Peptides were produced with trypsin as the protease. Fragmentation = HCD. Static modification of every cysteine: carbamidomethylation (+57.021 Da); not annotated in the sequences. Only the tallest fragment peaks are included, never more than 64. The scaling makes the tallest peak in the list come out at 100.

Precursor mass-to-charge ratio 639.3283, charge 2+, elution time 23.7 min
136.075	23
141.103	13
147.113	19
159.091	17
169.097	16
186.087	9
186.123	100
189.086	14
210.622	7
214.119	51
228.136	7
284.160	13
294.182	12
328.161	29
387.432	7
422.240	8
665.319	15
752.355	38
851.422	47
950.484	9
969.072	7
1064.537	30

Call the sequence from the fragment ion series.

The 2+ precursor at m/z 639.3283 corresponds to a neutral mass of 1276.642 Da.

y series, C-terminal residue first, counted from water plus a proton (19.018):
y1 147.113: +128.095 = K
y2 294.182: +147.069 = F
y3 422.240: +128.058 = Q
y5 665.319: +243.079 = tentatively D + Q, or E + N, order unknown
y6 752.355: +87.036 = S
y7 851.422: +99.067 = V
y8 950.484: +99.062 = V
y9 1064.537: +114.053 = N
Beyond the last y ion, up to the whole peptide (MH+): 213.11 = tentatively G + R, or N + V, order unknown

Take a proton (1.007) as the start and read the b series from the N-terminus:
b2 214.119: +213.112 = tentatively G + R, or N + V, order unknown
b3 328.161: +114.042 = N

That gives <213.112>NVVS<243.079>QFK; these steps do not settle the rest.

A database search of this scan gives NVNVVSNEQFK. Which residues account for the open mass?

NV weighs 213.111, for the gap of 213.112.
NE weighs 243.086, for the gap of 243.079.
Calculated mass 1276.641 Da; observed 1276.642 Da.

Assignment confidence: very strong
Marked peaks: 147.113 is y1, 186.123 is a2, 214.119 is b2, 294.182 is y2, 328.161 is b3, 422.240 is y3, 665.319 is y5, 752.355 is y6, 851.422 is y7, 950.484 is y8, 1064.537 is y9